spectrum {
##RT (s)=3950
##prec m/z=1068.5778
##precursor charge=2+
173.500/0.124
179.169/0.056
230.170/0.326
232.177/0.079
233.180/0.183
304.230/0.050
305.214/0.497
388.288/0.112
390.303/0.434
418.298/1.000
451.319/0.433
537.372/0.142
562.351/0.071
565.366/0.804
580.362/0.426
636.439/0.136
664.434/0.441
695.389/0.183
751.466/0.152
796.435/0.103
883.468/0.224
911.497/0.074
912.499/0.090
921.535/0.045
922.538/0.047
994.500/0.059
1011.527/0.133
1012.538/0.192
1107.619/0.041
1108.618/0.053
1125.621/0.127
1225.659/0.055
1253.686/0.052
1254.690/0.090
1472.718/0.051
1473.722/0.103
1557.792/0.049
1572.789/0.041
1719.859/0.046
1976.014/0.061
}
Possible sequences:
  (tmtpro)-LFVSC(cam)TIQSTDEK(tmtpro) 0.99
Mods: a TMTpro tag on the N-terminus, carbamidomethylation on C5 and a TMTpro tag on K13 | Chemical formula: C81[13C]14H156N18[15N]4O30S | Monoisotopic mass: 2135.1430 Da | Backbone bonds with an ion: 12 of 12 | Protein: Acyl-coenzyme A thioesterase THEM4 (Them4, Q566R0) | Residues: 198-210 | Organism: Rattus norvegicus | Neutral mass: 2135.141 Da
Ion assignments: 305.214 [tag ion], 390.303 [a1], 418.298 [b1], 451.319 [y1], 537.372 [a2], 562.351 [y2-H2O], 565.366 [b2], 580.362 [y2], 636.439 [a3], 664.434 [b3], 695.389 [y3], 751.466 [b4], 796.435 [y4], 883.468 [y5], 911.497 [b5], 994.500 [y6-NH3], 1011.527 [y6], 1012.538 [b6], 1107.619 [b7-H2O], 1108.618 [b7-H2O 13C], 1125.621 [b7], 1225.659 [y8], 1253.686 [b8], 1472.718 [y10]

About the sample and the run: The material is from Rattus norvegicus. Whole brain lysed in urea, Lys-C and trypsin digestion, 11-plex or 16-plex TMT labelling, offline basic reversed-phase fractionation, acidic LC-MS/MS on Orbitrap Fusion. Experimental condition: material: whole brain. The digesting enzyme was trypsin. Fragmentation was carried out by HCD, with Orbitrap Fusion as the instrument.